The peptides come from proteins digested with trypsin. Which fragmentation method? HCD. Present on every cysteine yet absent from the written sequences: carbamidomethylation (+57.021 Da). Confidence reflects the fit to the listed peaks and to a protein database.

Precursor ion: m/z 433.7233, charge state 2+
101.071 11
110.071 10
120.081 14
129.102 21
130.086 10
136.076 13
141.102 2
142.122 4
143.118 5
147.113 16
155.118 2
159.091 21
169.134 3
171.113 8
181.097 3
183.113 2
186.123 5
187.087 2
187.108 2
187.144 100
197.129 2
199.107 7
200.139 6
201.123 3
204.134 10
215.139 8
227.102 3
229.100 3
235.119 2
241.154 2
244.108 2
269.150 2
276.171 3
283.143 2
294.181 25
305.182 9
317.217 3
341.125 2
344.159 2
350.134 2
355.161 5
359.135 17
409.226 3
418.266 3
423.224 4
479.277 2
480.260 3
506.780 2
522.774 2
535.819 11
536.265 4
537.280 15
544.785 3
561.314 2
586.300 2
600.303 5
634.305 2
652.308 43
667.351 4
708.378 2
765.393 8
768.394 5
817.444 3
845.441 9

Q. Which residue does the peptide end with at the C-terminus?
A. Lysine, written K.

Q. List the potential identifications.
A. TLDGWFK [near certain]

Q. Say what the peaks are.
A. 120.081 -> imm. F, 129.102 -> y1-18, 130.086 -> y1-17, 147.113 -> y1, 159.091 -> imm. W, 187.144 -> a2, 197.129 -> b2-18, 215.139 -> b2, 244.108 -> internal GW, 276.171 -> y2-18, 294.181 -> y2, 359.135 -> internal DGW, 480.260 -> y3, 537.280 -> y4, 652.308 -> y5, 765.393 -> y6

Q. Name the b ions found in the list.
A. b2.